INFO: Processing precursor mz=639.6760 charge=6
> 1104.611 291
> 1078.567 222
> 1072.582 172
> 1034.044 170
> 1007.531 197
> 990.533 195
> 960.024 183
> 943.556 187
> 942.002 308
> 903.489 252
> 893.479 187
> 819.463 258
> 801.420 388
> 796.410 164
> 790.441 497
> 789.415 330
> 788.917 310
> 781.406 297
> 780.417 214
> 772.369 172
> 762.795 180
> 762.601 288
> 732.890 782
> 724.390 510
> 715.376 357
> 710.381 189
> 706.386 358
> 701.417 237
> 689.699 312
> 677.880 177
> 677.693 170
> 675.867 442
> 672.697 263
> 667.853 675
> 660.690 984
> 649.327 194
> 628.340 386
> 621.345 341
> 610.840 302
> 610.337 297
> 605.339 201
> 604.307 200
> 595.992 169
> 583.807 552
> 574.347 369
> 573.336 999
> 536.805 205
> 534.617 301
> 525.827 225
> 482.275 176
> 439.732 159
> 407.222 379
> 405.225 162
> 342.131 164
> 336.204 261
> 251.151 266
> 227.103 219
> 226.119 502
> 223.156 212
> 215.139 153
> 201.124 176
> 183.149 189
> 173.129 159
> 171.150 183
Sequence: VVHIIQSREPSLKNSNPDEIEIDFET(fo)LKPSTLR - doubtful, 35%; alternatively none of these - leaning, 65%
Observed mass: 3832.012 Da
Peak labels: a2 = 171.150, b3 = 336.204, internal PDE = 342.131, y10(3+) = 407.222, y9(2+) = 536.805, y5 = 573.336, y30(6+) = 583.807, y10(2+) = 610.337, y10(2+)+i = 610.840, y11(2+) = 667.853, b19(3+) = 715.376, y12(2+) = 724.390, y13(2+) = 788.917, y13(2+)+i = 789.415, b16-17(2+) = 893.479, b17-17(2+) = 942.002, y8 = 943.556

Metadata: Organism: Homo sapiens. The sample: strain: HEK293T; material: Myc-BRD4 immunoprecipitate gel band; genotype: overexpression of Myc-BRD4. Enzymatic digestion was performed using trypsin. Mass spectrometer: Orbitrap Fusion Lumos. Fragmentation method: HCD.